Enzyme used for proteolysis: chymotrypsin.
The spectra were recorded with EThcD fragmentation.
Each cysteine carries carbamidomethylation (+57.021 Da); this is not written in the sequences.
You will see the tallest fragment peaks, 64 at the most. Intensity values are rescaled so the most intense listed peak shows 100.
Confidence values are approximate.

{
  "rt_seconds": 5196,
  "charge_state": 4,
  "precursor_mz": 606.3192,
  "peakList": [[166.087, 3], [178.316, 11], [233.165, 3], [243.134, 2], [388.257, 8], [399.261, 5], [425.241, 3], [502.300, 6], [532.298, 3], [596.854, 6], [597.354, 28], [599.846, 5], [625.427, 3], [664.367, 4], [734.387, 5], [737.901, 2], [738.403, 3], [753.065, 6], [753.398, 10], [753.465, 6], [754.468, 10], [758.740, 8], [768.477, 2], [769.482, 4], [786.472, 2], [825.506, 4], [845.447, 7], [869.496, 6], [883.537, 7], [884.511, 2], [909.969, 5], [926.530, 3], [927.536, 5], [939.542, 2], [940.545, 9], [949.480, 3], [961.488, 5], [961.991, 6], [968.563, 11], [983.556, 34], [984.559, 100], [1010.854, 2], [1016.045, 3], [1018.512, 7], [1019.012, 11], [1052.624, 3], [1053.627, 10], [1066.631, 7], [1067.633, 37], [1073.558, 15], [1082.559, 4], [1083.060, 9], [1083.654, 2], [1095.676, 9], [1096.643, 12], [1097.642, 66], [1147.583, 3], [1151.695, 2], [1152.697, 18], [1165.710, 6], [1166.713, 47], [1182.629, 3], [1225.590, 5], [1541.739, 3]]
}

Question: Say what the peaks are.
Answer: y1 (166.087), z6 (734.387), z9 (949.480), z11 (1225.590), z18(2+) (961.488), z19(2+) (1018.512), z20(2+) (1082.559), b2 (243.134), b10 (1066.631), b21(3+) (753.065), c3 (388.257), c4 (502.300), c8 (883.537), c10 (1083.654), c11(2+) (599.846), c12(2+) (664.367), c13(2+) (737.901), c16(2+) (845.447), c17(2+) (909.969), c19(2+) (1016.045), c20(2+) (1073.558), c21(3+) (758.740), z14+1 (1541.739), c7-1 (825.506), c13(2+) iso1 (738.403), b21(3+) iso1 (753.398), z18(2+) iso1 (961.991), z19(2+) iso1 (1019.012), z20(2+) iso1 (1083.060)

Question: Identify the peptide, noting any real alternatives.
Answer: {"LEKNVPKGTVDEFSGAEIVDKF": "99%"}

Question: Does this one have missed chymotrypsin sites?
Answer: 2 missed, following L1 and F13.

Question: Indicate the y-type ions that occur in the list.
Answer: y1.

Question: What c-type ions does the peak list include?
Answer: c3, c4, c8, c10, c11, c12, c13, c16, c17, c19, c20 and c21.